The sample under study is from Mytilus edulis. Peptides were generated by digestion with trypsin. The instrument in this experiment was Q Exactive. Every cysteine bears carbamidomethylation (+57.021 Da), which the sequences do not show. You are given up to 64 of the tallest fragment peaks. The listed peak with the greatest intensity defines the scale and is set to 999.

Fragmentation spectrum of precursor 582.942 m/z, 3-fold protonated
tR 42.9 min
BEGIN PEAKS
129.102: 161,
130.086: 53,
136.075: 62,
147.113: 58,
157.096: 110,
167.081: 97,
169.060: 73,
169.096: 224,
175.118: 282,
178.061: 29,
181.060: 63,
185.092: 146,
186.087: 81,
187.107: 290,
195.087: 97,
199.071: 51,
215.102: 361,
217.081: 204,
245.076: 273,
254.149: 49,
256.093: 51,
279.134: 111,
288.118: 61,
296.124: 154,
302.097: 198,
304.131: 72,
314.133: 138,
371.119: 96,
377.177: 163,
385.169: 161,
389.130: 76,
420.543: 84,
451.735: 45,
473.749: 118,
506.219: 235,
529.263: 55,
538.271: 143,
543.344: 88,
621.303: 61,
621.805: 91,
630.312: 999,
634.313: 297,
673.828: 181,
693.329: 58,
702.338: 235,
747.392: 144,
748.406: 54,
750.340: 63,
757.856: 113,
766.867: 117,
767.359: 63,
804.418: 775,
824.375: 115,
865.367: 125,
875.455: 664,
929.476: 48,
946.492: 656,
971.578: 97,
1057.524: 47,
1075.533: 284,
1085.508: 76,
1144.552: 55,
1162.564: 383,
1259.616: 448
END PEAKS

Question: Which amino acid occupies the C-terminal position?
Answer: R = arginine.

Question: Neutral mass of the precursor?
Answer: By the relation M = (m/z − 1.00728) × 3, M is 1745.804 Da.

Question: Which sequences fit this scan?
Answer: VDEGSPSEAAGLKESDR - 0.99

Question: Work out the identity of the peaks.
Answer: 157.096 -> int SP-CO, 167.081 -> int SP-H2O, 175.118 -> y1, 185.092 -> int SP, 187.107 -> a2, 199.071 -> int SE-H2O, 215.102 -> b2, 217.081 -> int SE, 245.076 -> int DE, 288.118 -> int SEA, 296.124 -> int PSE-H2O, 302.097 -> int DEG, 314.133 -> int PSE, 377.177 -> y3, 385.169 -> int PSEA, 389.130 -> int DEGS, 473.749 -> y9++, 506.219 -> y4, 529.263 -> y10-H2O++, 538.271 -> y10++, 621.303 -> b13++, 621.805 -> y12-NH3++, 630.312 -> y12++, 634.313 -> y5, 673.828 -> y13++, 693.329 -> y14-H2O++, 702.338 -> y14++, 747.392 -> y6, 757.856 -> y15-H2O++, 766.867 -> y15++, 804.418 -> y7, 824.375 -> y16++, 875.455 -> y8, 946.492 -> y9, 1057.524 -> y10-H2O, 1075.533 -> y10, 1144.552 -> y11-H2O, 1162.564 -> y11, 1259.616 -> y12